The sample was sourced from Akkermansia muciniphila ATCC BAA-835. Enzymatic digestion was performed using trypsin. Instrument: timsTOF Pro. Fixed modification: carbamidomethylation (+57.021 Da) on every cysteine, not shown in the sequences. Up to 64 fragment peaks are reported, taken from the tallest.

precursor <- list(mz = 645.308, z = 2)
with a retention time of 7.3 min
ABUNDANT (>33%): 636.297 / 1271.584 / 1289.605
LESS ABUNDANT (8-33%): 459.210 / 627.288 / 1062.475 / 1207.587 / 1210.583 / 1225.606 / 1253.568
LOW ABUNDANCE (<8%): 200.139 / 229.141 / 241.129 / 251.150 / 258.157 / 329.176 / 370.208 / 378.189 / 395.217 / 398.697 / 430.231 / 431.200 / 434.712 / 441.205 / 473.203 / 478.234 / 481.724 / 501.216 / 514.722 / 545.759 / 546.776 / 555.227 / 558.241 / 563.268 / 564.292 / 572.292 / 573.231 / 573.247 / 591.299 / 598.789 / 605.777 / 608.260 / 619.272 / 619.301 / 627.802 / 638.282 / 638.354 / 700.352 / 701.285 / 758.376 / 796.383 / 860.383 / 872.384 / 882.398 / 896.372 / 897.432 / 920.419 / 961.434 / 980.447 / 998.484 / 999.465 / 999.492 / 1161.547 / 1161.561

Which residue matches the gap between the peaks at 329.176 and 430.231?
The distance between the peaks is 101.055, which fits the residue mass of threonine (T), 101.048.

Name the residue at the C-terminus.
Arginine, written R.

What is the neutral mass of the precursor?
1288.601 Da, which is the difference m/z − 1.00728 multiplied by 2.

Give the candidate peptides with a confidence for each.
QVTTCQLHM[+15.9949]R
Conf.: 99%

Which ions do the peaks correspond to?
p+ 1289.605, p-H2O++ 636.297, y8+ 1062.475, y3+ 459.210, y4+ 572.292, y6+ 860.383, y9+ 1161.547, y6-CH4SO+ 796.383, y5+ 700.352, y7+ 961.434, b6-NH3+ 701.285, y7-CH4SO+ 897.432, b3+ 329.176, b4+ 430.231, y2-CH4SO+ 258.157, b5-NH3+ 573.231, y8-CH4SO+ 998.484, a2+ 200.139

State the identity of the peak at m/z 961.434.
Peak m/z 961.434 -> y7+: the last 7 residues (TCQLHMR), charge 1+.

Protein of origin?
4Fe-4S ferredoxin iron-sulfur binding domain protein (Amuc_0984, B2UQS8), residues 84 to 93.

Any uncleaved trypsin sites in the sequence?
None were missed.